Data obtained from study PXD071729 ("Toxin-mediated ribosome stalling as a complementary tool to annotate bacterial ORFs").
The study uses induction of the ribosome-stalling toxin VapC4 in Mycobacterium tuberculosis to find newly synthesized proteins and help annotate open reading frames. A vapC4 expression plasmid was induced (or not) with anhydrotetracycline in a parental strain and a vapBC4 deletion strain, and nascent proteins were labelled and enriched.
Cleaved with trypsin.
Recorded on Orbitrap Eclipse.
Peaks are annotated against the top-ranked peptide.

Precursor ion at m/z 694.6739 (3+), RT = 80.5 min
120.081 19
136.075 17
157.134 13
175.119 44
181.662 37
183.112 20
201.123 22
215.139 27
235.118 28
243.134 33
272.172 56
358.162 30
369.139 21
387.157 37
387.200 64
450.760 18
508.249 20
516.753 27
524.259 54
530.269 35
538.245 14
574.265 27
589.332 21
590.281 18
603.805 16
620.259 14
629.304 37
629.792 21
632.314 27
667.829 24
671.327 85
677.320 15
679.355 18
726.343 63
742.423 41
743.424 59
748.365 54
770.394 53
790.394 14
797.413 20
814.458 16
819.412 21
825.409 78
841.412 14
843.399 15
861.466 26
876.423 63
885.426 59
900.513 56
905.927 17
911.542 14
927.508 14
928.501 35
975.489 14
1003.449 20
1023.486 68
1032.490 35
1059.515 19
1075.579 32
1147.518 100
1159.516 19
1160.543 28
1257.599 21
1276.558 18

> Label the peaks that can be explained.
y1: 175.119
y2: 272.172
y6: 748.365
y7: 819.412
y8: 876.423
y9: 1023.486
y10: 1160.543
y11: 1257.599
y11++: 629.304
b3: 387.157
b6: 726.343
b7: 825.409
b9: 1059.515
b9++: 530.269
b10++: 603.805
b11++: 632.314
b12++: 667.829
b15++: 841.412
b16++: 905.927
a7: 797.413
imm(F): 120.081
imm(Y): 136.075

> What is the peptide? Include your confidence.
RDDPLEVPHFGAPYSEPR
Est. probability: 99%
Apparently also in the isolation window: LEDFDVFHPDR, charge 2, m/z 695.33; its peaks: b2 243.134, b3 358.162, y3 387.200, y4 524.259, b5 620.259, y5 671.327, y6 770.394, y7 885.426, b8 1003.449, y8 1032.490, y9 1147.518, y10 1276.558